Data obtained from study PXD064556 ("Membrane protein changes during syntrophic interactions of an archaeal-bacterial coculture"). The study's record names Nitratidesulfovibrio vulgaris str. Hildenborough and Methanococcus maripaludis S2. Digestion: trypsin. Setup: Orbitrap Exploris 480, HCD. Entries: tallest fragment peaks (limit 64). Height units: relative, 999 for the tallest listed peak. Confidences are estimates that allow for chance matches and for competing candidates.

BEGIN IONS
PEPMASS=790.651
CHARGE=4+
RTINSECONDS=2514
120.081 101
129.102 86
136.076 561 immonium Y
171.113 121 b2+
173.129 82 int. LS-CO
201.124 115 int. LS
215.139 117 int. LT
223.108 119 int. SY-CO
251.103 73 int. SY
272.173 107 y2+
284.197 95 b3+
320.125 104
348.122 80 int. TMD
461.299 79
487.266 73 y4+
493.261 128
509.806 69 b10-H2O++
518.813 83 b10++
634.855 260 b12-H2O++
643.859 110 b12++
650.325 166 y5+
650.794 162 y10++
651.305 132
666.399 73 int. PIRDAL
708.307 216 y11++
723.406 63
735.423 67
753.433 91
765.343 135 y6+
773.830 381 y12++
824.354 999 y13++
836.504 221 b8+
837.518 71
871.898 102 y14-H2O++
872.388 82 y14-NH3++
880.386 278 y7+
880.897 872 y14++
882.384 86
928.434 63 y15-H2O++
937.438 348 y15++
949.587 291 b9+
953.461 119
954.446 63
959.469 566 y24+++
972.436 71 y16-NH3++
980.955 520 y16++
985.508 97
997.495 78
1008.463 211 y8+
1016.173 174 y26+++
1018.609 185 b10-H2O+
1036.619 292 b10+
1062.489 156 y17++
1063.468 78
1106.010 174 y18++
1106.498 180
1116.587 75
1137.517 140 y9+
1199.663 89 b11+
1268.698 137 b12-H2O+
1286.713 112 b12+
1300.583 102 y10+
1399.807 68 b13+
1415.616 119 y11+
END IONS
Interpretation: LGLPIRDALSYSLLTMDYEKDDYNTPR
Estimated probability: 99%
Chemical formula: C140H219N35O46S
Cleavages seen: 20 of 26
Organism: Methanococcus maripaludis
Neutral mass: 3158.575 Da
Order not shown by the fragments: P4-A8, N24-T25, P26-R27